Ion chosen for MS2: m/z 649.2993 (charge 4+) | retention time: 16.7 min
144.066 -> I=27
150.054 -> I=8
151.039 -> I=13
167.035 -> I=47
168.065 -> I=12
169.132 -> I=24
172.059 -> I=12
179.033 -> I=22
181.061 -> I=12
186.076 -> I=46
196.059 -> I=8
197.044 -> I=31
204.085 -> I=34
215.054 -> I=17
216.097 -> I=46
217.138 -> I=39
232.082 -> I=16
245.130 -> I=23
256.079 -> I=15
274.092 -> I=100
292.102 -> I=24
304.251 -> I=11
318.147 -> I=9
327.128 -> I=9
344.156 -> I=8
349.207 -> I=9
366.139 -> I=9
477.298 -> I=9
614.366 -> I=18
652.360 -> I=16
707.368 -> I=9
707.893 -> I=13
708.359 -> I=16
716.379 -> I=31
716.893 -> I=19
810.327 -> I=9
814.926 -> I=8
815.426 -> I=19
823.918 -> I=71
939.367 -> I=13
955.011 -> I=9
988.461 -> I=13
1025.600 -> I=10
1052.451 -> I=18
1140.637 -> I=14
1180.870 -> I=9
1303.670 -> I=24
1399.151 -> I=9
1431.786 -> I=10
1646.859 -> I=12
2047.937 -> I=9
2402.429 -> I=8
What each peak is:
- ox HexNAc fragment, 144.066
- ox HexNAc-2H2O, 168.065
- ox HexNAc-H2O, 186.076
- ox HexNAc, 204.085
- b2, 216.097
- ox NeuAc-H2O, 274.092
- ox NeuAc, 292.102
- b3-NH3, 327.128
- b3, 344.156
- y3, 349.207
- ox HexHexNAc, 366.139
- y4, 477.298
- y5, 614.366
- y11^2, 652.360
- y12-H2O^2, 707.368
- y12^2, 716.379
- Y0^2, 823.918
- y9, 1025.600
- y10, 1140.637
- y12, 1431.786
- Y0, 1646.859
Proposed sequence: SQQYDLNALHKTTK with O-linked sugar of composition HexNAc1Hex1NeuAc2 (+947.323 Da); the site is not settled [90%]
Observed mass: 2593.168 Da

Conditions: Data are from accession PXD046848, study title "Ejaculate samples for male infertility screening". The specimen is from Homo sapiens. The proteins were cleaved with trypsin. Instrument | Q Exactive HF.